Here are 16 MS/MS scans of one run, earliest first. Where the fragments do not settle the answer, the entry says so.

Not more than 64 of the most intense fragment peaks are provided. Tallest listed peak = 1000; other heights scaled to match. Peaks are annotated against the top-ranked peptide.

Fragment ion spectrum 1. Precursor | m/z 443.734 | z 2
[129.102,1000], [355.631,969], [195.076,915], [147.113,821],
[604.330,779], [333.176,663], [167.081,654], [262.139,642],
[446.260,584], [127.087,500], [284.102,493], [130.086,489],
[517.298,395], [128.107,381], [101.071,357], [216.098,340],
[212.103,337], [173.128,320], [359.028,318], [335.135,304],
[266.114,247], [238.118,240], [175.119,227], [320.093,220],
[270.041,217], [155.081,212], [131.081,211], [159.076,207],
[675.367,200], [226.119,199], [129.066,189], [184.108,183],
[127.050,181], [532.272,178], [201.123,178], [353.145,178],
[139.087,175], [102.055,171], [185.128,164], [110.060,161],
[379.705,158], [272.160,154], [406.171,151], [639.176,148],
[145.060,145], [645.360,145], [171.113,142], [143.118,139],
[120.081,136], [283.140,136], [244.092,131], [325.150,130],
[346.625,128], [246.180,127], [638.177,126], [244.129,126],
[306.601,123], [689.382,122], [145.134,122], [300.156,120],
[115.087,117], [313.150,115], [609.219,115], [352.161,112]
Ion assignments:
147.113	y1
262.139	y2
333.176	y3
446.260	y4
517.298	y5
604.330	y6
675.367	y7
155.081	b1
212.103	b2
283.140	b3
129.102	y1-18
130.086	y1-17
244.129	y2-18
195.076	b2-17
266.114	b3-17
352.161	b4-18
353.145	b4-17
127.087	a1
184.108	a2
129.066	int GA
131.081	int AS-28
159.076	int AS
185.128	int AL
216.098	int GAS
272.160	int SAL
300.156	int LAD
101.071	Imm-Q
ID: (+26.02)-QGASALADK
Assignment confidence: very likely
Lower-ranked matches: -
Bond coverage: 8 of 8 | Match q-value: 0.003 | Protein match: Antifreeze protein (D9Q98_007846, A0A9D4THN4)

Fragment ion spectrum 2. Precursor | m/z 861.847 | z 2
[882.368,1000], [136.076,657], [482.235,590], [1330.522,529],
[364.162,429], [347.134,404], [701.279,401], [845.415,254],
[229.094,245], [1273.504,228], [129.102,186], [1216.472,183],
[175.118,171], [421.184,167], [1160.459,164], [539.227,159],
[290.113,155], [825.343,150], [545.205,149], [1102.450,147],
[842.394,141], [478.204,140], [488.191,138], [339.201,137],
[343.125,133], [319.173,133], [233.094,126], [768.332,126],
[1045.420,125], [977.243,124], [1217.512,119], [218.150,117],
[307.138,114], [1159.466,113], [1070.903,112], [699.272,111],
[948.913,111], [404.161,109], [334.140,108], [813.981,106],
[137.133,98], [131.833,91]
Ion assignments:
175.118	y1
319.173	y3
482.235	y4
768.332	y8
825.343	y9
882.368	y10
1045.420	y11
1102.450	y12
1159.466	y13
1273.504	y15
1330.522	y16
229.094	b4
488.191	b7-18
545.205	b8-18
136.076	Imm-Y
1160.459	y13 iso1
ID: GGGGYGGGGGYGGGGGDYGSR selected as M+1
Assignment confidence: near certain
Lower-ranked matches: -
Bond coverage: 12 of 20 | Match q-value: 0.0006 | Protein match: RNA helicase (D9Q98_004390, A0A9D4TPS0)

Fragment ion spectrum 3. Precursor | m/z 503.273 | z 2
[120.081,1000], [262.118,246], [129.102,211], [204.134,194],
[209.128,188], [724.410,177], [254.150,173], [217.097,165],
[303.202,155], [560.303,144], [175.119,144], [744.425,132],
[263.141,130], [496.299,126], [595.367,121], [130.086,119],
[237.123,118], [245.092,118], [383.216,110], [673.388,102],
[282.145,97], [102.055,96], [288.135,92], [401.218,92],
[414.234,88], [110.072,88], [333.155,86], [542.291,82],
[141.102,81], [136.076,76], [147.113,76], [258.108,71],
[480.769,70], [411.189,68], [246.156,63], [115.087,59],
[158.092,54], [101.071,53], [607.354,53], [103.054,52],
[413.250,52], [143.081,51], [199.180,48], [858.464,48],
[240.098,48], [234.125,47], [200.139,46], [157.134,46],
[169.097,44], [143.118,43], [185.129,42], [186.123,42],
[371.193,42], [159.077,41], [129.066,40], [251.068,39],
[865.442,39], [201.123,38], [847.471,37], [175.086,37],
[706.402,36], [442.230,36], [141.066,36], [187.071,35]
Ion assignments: none
ID: no peptide assigned

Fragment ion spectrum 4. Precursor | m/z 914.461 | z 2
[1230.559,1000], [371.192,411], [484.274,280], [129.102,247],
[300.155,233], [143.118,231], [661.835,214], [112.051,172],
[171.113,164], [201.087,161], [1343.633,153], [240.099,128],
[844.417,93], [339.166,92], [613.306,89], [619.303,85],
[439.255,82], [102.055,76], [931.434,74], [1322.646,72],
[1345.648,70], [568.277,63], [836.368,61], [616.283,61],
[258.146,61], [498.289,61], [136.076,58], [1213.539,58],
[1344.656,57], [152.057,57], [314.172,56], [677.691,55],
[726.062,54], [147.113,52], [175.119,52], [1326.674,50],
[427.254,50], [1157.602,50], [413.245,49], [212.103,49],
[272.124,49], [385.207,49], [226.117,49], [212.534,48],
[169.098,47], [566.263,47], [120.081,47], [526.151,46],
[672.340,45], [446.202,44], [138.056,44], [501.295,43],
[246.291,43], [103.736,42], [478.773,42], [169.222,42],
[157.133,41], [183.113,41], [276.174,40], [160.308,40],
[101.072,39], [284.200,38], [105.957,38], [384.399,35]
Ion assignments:
147.113	y1
619.303	y5
844.417	y7
931.434	y8
1230.559	y11
1343.633	y12
171.113	b2
300.155	b3
371.192	b4
484.274	b5
129.102	y1-18
258.146	y2-17
1213.539	y11-17
143.118	a2
201.087	int EA
226.117	int PQ
314.172	int EAL
427.254	int EALL
101.072	Imm-Q
102.055	Imm-E
ID: AVEALLPSDSPQSQEQK selected as M+1
Assignment confidence: near certain
Lower-ranked matches: -
Bond coverage: 9 of 16 | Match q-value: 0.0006 | Protein match: Uncharacterized protein (D9Q98_001954, A0A9D4TVC2)

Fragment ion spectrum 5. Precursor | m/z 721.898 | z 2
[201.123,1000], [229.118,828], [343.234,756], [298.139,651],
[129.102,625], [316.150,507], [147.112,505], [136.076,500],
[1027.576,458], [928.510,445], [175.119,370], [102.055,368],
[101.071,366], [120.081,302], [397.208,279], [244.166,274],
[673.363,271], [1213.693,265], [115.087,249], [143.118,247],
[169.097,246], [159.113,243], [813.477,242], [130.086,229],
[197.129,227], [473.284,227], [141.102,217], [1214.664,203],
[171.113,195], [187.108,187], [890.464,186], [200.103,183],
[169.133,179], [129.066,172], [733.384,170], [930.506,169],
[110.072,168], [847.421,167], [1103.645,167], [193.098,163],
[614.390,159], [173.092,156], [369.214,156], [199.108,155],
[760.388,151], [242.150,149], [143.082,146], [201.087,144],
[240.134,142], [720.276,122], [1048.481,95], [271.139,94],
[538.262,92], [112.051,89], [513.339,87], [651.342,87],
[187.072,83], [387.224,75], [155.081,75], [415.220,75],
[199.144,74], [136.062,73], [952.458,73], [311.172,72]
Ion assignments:
147.112	y1
343.234	y3
513.339	y5
614.390	y6
813.477	y8
928.510	y9
1027.576	y10
229.118	b2
316.150	b3
415.220	b4
129.102	y1-18
130.086	y1-17
298.139	b3-18
397.208	b4-18
201.123	a2
387.224	a4
143.118	int GL-28
159.113	int SV-28
169.097	int SV-18
169.133	int PV-28
171.113	int GL
187.072	int DA
187.108	int SV
197.129	int PV
199.144	int VV
200.103	int AQ
369.214	int TGLP
101.071	Imm-Q
102.055	Imm-E
ID: VESVVDAQTGLPVK selected as M+1
Assignment confidence: near certain
Lower-ranked matches: -
Bond coverage: 9 of 13 | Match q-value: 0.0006 | Protein match: Coatomer subunit delta (D9Q98_010566, A0A9D4TQQ1)

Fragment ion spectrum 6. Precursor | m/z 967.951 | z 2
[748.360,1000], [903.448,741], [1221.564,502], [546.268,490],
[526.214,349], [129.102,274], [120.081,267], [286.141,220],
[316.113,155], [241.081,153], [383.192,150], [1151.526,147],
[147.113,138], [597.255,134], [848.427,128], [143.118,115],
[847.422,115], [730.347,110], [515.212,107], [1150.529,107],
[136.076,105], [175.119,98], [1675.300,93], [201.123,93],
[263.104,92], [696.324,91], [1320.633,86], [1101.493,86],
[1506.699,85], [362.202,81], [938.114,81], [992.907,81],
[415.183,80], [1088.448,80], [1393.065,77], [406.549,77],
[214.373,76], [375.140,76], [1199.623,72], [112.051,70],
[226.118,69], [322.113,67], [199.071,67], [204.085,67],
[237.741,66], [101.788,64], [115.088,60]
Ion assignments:
147.113	y1
362.202	y3
748.360	y6
847.422	y7
1150.529	y10
1221.564	y11
1320.633	y12
1506.699	y14
316.113	b3
129.102	y1-18
546.268	y4-18
730.347	y6-18
241.081	b2-18
526.214	b5-18
597.255	b6-18
696.324	b7-18
286.141	int GLD
415.183	int EGLD
1151.526	y10 iso1
ID: EEGLDAVASTDVPSW(+15.99)QSK
Assignment confidence: likely
Lower-ranked matches: -

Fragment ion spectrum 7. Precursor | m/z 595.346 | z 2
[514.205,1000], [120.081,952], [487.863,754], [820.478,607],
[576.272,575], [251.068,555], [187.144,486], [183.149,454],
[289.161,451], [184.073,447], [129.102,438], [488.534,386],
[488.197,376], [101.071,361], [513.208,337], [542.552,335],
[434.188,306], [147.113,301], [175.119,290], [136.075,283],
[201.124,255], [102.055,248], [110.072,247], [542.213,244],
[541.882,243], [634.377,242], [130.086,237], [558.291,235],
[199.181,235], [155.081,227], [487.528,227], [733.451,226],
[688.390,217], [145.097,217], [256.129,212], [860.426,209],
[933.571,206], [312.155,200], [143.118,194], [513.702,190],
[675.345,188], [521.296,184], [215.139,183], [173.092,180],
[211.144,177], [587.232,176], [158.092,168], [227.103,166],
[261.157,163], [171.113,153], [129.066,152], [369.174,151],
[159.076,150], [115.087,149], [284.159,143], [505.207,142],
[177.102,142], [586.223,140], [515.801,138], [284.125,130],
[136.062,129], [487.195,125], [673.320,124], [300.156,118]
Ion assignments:
147.113	y1
521.296	y5
634.377	y6
733.451	y7
820.478	y8
933.571	y9
515.801	y10^2
159.076	b2
256.129	b3
129.102	y1-18
130.086	y1-17
ID: TGPLSVLTSSVK selected as M+1
Assignment confidence: very likely
Lower-ranked matches: -
Bond coverage: 7 of 11 | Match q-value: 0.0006 | Protein match: Small nuclear ribonucleoprotein Sm D2 (D9Q98_007028, A0A9D4TJE1)

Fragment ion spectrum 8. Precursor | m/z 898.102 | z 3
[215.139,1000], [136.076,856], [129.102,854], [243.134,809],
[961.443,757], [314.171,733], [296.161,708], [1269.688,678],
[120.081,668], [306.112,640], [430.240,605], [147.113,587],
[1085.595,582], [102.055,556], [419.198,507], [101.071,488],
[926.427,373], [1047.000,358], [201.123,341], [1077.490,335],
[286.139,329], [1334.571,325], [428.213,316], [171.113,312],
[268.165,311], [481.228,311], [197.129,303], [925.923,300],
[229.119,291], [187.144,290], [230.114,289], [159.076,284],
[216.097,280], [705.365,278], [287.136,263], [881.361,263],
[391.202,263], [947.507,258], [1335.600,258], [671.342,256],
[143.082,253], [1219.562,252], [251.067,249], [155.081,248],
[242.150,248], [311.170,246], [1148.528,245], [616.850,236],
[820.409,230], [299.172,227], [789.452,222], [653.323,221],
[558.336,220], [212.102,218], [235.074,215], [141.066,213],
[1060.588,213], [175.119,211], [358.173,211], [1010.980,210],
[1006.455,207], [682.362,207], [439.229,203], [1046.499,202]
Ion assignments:
175.119	y1
430.240	y4
558.336	y5
705.365	y6
820.409	y7
1006.455	y9
1077.490	y10
1148.528	y11
1219.562	y12
925.923	y19^2
961.443	y20^2
1010.980	y21^2
1046.499	y22^2
243.134	b2
314.171	b3
671.342	b7
296.161	b3-18
653.323	b7-18
102.055	a1
215.139	a2
212.102	int AAS-18
230.114	int AAS
242.150	int AVA
286.139	int VDA
287.136	int ASQ
299.172	int QAV
358.173	int AASQ
101.071	Imm-Q
926.427	y19^2 iso1
1047.000	y22^2 iso1
ID: ELAASQAVASAATSVDAAAADDM(+15.99)KPASR selected as M+1
Assignment confidence: near certain
Lower-ranked matches: -
Bond coverage: 15 of 27 | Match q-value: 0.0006 | Protein match: Uncharacterized protein (D9Q98_003813, A0A9D4YYF5)

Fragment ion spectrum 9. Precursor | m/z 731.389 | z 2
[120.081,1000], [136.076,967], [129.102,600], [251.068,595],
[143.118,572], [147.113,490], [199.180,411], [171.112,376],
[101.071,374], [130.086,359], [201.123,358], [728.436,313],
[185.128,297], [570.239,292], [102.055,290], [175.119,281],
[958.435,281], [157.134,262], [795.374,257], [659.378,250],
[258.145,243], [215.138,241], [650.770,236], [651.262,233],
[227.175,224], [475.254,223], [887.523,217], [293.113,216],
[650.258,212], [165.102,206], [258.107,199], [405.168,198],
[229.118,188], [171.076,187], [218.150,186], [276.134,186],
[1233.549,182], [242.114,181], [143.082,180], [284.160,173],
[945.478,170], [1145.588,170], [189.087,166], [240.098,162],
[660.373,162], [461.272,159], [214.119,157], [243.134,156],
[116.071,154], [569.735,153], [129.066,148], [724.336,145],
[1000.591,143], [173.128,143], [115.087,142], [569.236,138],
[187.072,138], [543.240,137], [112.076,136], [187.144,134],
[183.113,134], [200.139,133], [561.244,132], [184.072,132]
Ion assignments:
147.113	y1
659.378	y6
189.087	b2
129.102	y1-18
130.086	y1-17
171.076	b2-18
284.160	b3-18
101.071	Imm-Q
102.055	Imm-E
ID: STLEQEIGLNDIK selected as M+2
Assignment confidence: toss-up
Lower-ranked matches: -

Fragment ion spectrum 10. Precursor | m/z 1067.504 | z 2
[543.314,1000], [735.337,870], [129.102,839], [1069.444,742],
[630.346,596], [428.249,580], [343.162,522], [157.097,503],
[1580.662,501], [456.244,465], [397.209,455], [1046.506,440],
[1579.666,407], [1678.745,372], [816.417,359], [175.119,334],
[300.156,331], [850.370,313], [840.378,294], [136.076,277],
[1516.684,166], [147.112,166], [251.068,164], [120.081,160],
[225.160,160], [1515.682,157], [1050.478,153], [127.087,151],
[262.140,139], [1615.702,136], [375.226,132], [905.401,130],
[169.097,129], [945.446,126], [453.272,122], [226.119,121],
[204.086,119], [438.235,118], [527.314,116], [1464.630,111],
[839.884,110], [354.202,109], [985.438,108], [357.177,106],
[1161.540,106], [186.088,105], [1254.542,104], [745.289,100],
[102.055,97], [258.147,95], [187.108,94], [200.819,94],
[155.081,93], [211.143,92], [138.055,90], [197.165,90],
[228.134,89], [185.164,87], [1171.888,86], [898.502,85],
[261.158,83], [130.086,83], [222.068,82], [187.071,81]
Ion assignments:
147.112	y1
262.140	y2
375.226	y3
543.314	y5
630.346	y6
816.417	y7
1046.506	y9
1678.745	y15
839.884	y15^2
157.097	b2
343.162	b4
456.244	b5
130.086	y1-17
428.249	y4-18
438.235	b5-18
129.102	a2
258.147	a3
169.097	int PA
187.071	int EG
300.156	int EGI
397.209	int PALD
102.055	Imm-E
ID: GVEGIVN(+0.98)GM(+15.99)DVTEWSPALDK
Assignment confidence: very likely
Lower-ranked matches: -
Bond coverage: 10 of 19 | Protein match: Starch synthase, chloroplastic/amyloplastic (D9Q98_001920, A0A9D4TWM7)

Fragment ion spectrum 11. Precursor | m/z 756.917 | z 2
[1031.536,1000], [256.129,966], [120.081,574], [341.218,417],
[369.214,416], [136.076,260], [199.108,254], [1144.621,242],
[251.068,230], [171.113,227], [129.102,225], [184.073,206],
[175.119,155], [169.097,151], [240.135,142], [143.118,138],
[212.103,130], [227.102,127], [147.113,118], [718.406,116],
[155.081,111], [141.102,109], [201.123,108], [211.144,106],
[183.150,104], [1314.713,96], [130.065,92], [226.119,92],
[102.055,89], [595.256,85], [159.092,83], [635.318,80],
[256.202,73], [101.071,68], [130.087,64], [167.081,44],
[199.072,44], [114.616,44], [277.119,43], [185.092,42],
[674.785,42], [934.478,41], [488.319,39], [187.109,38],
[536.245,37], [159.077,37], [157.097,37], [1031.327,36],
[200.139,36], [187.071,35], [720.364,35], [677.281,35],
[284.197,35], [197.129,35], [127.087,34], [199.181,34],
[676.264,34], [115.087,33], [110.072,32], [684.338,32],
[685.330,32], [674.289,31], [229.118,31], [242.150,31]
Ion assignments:
175.119	y1
488.319	y4
718.406	y6
934.478	y8
1031.536	y9
1144.621	y10
1314.713	y12
199.108	b2
256.129	b3
369.214	b4
171.113	a2
341.218	a4
183.150	int IP-28
201.123	int SL
211.144	int IP
242.150	int AGI
284.197	int GII
102.055	Imm-E
ID: (+26.02)-TAGIIPTDTESLLR
Assignment confidence: very likely
Lower-ranked matches: -
Bond coverage: 8 of 13 | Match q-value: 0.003 | Protein match: Uncharacterized protein (D9Q98_008180, A0A9D4YSZ8)

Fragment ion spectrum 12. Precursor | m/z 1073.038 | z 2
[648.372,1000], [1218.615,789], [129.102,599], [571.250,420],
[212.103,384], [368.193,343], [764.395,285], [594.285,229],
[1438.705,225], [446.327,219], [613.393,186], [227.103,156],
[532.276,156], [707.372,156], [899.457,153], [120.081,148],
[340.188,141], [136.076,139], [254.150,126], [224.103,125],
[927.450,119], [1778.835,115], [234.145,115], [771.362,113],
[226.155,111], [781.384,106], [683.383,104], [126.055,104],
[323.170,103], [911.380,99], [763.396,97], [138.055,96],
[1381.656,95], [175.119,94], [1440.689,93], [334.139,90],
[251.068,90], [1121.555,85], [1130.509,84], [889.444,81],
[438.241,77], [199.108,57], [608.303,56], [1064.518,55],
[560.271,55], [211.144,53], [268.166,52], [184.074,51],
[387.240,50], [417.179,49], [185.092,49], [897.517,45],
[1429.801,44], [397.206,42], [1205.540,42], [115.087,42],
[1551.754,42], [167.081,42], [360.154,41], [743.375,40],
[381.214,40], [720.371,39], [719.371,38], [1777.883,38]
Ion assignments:
234.145	y2
381.214	y3
648.372	y6
763.396	y7
1121.555	y11
1218.615	y12
1438.705	y14
1777.883	y17
889.444	y17^2
254.150	b2
368.193	b3
594.285	b5
707.372	b6
764.395	b7
927.450	b8
129.102	a1
226.155	a2
899.457	a8
1064.518	precursor-17^2
199.108	int PE-28
211.144	int PL
212.103	int PN
227.103	int PE
268.166	int PLG
340.188	int PEL
360.154	int PFD
397.206	int PELG
417.179	int GPFD
560.271	int PELGY
571.250	int PGGPFD
608.303	int PNPELG
120.081	Imm-F
136.076	Imm-Y
ID: (+57.02)-VPNPELGYPGGPFDPLGFSK
Assignment confidence: likely
Lower-ranked matches: -

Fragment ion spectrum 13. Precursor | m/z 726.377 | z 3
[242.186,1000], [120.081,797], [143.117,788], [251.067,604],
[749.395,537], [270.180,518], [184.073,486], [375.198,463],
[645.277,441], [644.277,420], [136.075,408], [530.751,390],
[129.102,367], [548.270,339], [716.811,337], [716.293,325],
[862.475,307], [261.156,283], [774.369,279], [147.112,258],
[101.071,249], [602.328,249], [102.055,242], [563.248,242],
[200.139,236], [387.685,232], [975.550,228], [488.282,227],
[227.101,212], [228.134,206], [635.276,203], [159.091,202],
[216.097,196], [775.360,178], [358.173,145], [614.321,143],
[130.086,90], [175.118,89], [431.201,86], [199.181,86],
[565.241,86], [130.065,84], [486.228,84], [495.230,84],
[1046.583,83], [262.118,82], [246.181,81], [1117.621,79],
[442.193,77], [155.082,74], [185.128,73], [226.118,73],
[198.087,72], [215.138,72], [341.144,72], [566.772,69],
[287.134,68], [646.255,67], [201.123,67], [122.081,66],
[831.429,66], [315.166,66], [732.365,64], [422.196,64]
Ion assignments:
147.112	y1
261.156	y2
375.198	y3
488.282	y4
602.328	y5
749.395	y6
862.475	y7
975.550	y8
1046.583	y9
1117.621	y10
270.180	b2
548.270	b4
774.369	b6
129.102	y1-18
130.086	y1-17
358.173	y3-17
732.365	y6-17
143.117	a1
242.186	a2
185.128	int AL
198.087	int SQ-18
200.139	int NI-28
216.097	int SQ
227.101	int PE
228.134	int NI
262.118	int FN
287.134	int SQA
442.193	int PESQ
101.071	Imm-Q
102.055	Imm-E
120.081	Imm-F
136.075	Imm-Y
ID: (+57.02)-LVYDPESQAAALIFNINNK
Assignment confidence: likely
Lower-ranked matches: -

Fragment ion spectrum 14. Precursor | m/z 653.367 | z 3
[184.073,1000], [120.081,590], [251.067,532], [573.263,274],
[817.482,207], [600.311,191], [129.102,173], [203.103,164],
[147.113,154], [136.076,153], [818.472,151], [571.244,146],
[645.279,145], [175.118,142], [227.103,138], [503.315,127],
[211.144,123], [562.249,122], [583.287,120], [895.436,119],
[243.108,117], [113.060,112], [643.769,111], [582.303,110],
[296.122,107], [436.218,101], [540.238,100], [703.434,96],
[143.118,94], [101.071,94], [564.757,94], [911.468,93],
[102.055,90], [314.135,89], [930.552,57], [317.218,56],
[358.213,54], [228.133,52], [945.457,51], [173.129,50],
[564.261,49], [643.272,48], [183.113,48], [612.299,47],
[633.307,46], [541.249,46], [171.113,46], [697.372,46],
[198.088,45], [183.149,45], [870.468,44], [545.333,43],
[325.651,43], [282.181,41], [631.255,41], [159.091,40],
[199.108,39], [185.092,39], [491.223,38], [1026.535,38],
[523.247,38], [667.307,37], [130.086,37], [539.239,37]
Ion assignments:
147.113	y1
317.218	y3
503.315	y5
703.434	y7
817.482	y8
930.552	y9
243.108	b2
600.311	b5
697.372	b6
1026.535	b9
129.102	y1-18
130.086	y1-17
436.218	b4-17
582.303	b5-18
583.287	b5-17
895.436	b8-18
101.071	a1
296.122	int PES-18
314.135	int PES
358.213	int PLF
102.055	Imm-E
120.081	Imm-F
ID: QNPLFPESLINSISVAVK selected as M+2
Assignment confidence: near certain
Lower-ranked matches: -
Bond coverage: 9 of 17 | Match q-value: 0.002 | Protein match: Glutaredoxin domain-containing protein (D9Q98_003174, A0A9D4TS40)

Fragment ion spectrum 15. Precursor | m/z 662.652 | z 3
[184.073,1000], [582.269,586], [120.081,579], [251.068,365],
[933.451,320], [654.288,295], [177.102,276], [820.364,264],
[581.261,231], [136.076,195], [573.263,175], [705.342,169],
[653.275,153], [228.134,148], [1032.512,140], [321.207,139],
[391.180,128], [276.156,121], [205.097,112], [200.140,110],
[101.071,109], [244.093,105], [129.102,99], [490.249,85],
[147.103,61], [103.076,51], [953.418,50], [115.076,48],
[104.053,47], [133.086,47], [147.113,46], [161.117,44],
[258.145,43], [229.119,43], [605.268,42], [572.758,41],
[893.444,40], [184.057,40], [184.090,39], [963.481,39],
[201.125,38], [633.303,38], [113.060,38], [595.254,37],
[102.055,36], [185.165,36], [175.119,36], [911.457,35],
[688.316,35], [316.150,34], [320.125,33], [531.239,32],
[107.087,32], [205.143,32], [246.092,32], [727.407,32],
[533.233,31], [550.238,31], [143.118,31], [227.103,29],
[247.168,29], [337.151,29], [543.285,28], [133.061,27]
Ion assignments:
147.113	y1
276.156	y2
391.180	y3
490.249	y4
705.342	y6
820.364	y7
933.451	y8
1032.512	y9
205.097	b2
320.125	b3
595.254	b5
953.418	b8
129.102	y1-18
258.145	y2-18
688.316	y6-17
177.102	a2
316.150	int TVD
101.071	Imm-Q
102.055	Imm-E
104.053	Imm-M
120.081	Imm-F
ID: GFDQFMNIVLDNTVDEK selected as M+1
Assignment confidence: near certain
Lower-ranked matches: -
Bond coverage: 11 of 16 | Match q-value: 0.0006 | Protein match: Small nuclear ribonucleoprotein G (D9Q98_003893, A0A9D4TQX2)

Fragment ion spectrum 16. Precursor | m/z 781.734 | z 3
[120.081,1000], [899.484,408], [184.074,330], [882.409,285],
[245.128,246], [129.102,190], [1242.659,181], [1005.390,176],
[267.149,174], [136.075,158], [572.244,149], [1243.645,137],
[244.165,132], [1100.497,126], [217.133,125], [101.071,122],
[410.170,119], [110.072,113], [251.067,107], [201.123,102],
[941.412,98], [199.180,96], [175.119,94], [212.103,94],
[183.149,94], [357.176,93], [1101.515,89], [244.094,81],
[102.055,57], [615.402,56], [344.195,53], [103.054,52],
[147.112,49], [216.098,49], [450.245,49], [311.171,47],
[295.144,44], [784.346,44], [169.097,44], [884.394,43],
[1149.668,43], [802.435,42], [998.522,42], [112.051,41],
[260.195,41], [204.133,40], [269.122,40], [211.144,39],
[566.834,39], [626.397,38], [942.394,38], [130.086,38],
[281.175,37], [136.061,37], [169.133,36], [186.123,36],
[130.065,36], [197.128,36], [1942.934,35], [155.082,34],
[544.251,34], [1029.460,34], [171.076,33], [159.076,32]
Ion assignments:
147.112	y1
260.195	y2
802.435	y7
899.484	y8
450.245	y8^2
1242.659	y11
572.244	b5
882.409	b9
1029.460	b10
1100.497	b11
129.102	y1-18
130.086	y1-17
544.251	a5
155.082	int PG
169.097	int AP
169.133	int VP-28
197.128	int VP
212.103	int PGG
217.133	int PF-28
245.128	int PF
269.122	int PGN
311.171	int PGGV
344.195	int PFV
357.176	int NLE
102.055	Imm-E
110.072	Imm-H
120.081	Imm-F
136.075	Imm-Y
ID: HDVGYPGGVFAPFVPGNLEELK selected as M+1
Assignment confidence: very likely
Lower-ranked matches: -
Bond coverage: 8 of 21 | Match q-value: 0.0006 | Protein match: Chlorophyll a-b binding protein, chloroplastic (D9Q98_005969, A0A9D4TWQ0)

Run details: Sample source (organism): Chlorella vulgaris. Conditions of this sample: material: whole cells; treatment: spark discharge; extract: pellet; time: directly processed. Proteins were digested with trypsin. Acquisition: HCD on Q Exactive.